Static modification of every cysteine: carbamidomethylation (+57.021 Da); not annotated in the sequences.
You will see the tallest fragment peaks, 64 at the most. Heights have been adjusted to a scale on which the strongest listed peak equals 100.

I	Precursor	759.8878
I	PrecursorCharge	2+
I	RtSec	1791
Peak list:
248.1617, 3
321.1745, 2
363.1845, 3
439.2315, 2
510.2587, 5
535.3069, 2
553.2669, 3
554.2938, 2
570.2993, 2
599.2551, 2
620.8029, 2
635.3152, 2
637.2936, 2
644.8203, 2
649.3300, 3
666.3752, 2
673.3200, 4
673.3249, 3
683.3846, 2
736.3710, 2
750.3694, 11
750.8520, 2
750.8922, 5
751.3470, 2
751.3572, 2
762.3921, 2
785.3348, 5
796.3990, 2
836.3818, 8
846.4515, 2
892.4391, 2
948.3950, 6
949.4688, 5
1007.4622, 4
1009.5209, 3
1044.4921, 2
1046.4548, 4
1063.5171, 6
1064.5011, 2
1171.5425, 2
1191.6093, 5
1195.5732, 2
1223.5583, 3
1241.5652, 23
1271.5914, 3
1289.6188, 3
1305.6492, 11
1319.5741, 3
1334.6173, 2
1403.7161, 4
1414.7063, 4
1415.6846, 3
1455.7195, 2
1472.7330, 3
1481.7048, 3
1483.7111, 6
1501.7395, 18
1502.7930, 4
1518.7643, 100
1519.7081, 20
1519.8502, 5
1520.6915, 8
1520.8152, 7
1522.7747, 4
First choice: NVNKNIYYFDTK (high)
Modifications: none | Calculated monoisotopic mass: 1517.7514 Da | Precursor mass error: +6.3 ppm | Explained intensity: 48% | Bond coverage: 9 of 11 | Observed mass: 1517.761 Da | Order taken from the database: N1-V2, T11-K12
Peak annotations: 248.1617 is y2, 363.1845 is y3, 439.2315 is b4-NH3, 510.2587 is y4, 553.2669 is b5-NH3, 570.2993 is b5, 644.8203 is y10-NH3 2+, 673.3200 is y5, 683.3846 is b6, 750.8922 is precursor-H2O 2+, 751.3572 is precursor-NH3 2+, 836.3818 is y6, 846.4515 is b7, 949.4688 is y7, 1009.5209 is b8, 1063.5171 is y8, 1191.6093 is y9, 1271.5914 is b10, 1305.6492 is y10, 1518.7643 is precursor

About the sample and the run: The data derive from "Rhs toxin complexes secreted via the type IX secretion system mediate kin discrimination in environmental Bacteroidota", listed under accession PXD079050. The sample under study is from Chryseobacterium nematophagum. Sample conditions: material: culture supernatant (secreted proteins); time: overnight culture; extract: TCA precipitation. The digestion used trypsin. For these measurements the instrument was timsTOF HT.